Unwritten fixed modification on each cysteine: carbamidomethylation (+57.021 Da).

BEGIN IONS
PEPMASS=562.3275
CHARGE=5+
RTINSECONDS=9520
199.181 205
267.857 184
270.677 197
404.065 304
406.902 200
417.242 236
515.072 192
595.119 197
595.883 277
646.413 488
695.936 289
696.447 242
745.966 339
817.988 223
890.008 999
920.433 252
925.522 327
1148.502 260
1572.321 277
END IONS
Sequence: AILLDAFTIAGSDEVTFILKKMAVLK
P(correct): 60%
Observed mass: 2806.601 Da
What each peak is: 595.883 (y10^2), 646.413 (y11^2), 695.936 (y12^2), 817.988 (y14^2), 890.008 (y16^2), 925.522 (y17^2)

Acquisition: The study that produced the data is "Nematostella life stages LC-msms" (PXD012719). This sample is of Nematostella vectensis origin. The digest was prepared with trypsin. Instrument = Q Exactive; fragmentation = HCD.